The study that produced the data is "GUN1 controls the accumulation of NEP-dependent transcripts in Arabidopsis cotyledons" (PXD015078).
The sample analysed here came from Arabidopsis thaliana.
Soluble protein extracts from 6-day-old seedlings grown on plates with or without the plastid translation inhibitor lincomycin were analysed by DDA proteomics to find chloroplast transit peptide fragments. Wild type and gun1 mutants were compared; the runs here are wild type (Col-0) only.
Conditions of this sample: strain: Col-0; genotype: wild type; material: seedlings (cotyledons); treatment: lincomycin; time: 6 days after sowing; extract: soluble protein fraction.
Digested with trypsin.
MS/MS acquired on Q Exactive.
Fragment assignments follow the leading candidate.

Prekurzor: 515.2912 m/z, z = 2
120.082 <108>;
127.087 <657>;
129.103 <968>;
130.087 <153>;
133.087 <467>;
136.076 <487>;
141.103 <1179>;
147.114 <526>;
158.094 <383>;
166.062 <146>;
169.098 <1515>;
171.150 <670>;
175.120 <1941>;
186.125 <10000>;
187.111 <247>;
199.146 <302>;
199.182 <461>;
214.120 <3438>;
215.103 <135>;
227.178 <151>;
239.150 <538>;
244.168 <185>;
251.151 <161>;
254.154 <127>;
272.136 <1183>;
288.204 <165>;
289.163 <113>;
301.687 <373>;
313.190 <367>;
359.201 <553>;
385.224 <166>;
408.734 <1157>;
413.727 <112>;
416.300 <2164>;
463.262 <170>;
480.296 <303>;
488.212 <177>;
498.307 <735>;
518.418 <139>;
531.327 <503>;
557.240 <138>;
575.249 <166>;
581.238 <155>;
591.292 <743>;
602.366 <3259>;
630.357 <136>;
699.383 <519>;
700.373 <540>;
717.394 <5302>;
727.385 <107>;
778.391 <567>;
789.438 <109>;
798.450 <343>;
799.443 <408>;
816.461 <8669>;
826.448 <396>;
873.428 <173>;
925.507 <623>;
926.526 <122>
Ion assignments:
175.120,y(1)
288.204,y(2)
416.300,y(3)
531.327,y(4)
602.366,y(5)
301.687,y(5) 2+
717.394,y(6)
359.201,y(6) 2+
816.461,y(7)
408.734,y(7) 2+
214.120,b(2)
313.190,b(3)
158.094,y(1)-NH3
699.383,y(6)-H2O
700.373,y(6)-NH3
798.450,y(7)-H2O
799.443,y(7)-NH3
186.125,a(2)
171.150,int VV-CO
187.111,int VD-CO
199.146,int VV
215.103,int VD
Putative peptide: NVVDADKLR 0.99
PTMs: none
Calculated monoisotopic mass: 1028.5615 Da
Share of listed intensity explained: 74%
Backbone bonds with an ion: 7 of 8
Protein: UDP-glucose 6-dehydrogenase 3 (UGD3, Q9LF33)
Protein positions: 448-456
Observed mass: 1028.568 Da
Order not shown by the fragments: N1-V2